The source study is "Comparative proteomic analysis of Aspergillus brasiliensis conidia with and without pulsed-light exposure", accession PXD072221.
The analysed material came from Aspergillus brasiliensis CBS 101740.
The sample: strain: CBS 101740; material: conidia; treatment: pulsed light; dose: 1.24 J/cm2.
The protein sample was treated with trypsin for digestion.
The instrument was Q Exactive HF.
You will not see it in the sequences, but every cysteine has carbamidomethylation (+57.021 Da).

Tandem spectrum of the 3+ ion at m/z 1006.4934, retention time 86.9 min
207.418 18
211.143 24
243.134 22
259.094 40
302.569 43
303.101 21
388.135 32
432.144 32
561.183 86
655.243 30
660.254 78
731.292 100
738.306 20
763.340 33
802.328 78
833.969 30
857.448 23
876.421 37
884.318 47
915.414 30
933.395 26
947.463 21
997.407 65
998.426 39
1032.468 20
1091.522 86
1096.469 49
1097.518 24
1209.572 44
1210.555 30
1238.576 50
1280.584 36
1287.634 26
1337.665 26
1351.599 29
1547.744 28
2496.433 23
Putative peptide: ELLTTYGFEGEETPIVFGSALCAIEDR (0.90)
Molecular formula: C134H205N31O46S
Calculated mass: 3016.4376 Da
Precursor error: +6.9 ppm
Species: Aspergillus brasiliensis
Residues the ladder does not order: E1-L2, L3-I15, G18-S19, C22-R27
Ions assigned: 243.134 [b2], 763.340 [y6], 876.421 [y7], 947.463 [y8], 1091.522 [y10], 1238.576 [y11], 1337.665 [y12], 1351.599 [b12-H2O]